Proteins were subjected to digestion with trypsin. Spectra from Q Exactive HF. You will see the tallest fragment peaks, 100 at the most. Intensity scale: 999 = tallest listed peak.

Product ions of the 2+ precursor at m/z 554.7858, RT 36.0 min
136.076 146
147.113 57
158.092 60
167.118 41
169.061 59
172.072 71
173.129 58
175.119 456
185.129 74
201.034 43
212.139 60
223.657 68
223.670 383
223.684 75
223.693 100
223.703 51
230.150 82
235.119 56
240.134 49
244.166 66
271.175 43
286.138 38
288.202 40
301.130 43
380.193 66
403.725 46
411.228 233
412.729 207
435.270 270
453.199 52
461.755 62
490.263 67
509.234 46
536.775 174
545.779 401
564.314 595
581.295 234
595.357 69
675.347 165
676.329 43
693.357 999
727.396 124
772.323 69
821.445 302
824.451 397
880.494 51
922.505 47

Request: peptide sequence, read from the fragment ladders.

The precursor is at m/z 554.7858, its charge is 2+, and its neutral mass is 1107.557 Da.

The y ions, taken from the C-terminus, build up from water plus a proton (19.018):
y1 175.119: +156.101 = R
y2 288.202: +113.083 = L/I
y3 435.270: +147.068 = F
y4 564.314: +129.044 = E
y5 693.357: +129.043 = E
y6 821.445: +128.088 = K
y7 922.505: +101.060 = T
MH+ exceeds the last y ion by 186.06, corresponding to a gap (could be W, or A + D, or E + G, in either order)

Sequence with mass gaps: [186.06 Da]TKEEFLR. Each L may be isoleucine.

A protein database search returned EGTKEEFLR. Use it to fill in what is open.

186.06: EG, 186.064 by calculation
The whole peptide comes to 1107.556 Da, against 1107.557 measured.

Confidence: 0.99
Assigned peaks:
175.119 → y1
288.202 → y2
435.270 → y3
564.314 → y4
693.357 → y5
821.445 → y6
411.228 → y6²⁺
922.505 → y7
461.755 → y7²⁺
490.263 → y8²⁺
158.092 → y1-NH3
271.175 → y2-NH3
675.347 → y5-H2O
676.329 → y5-NH3
169.061 → b2-H2O
545.779 → precursor-H2O²⁺
212.139 → int. TK-H2O
230.150 → int. TK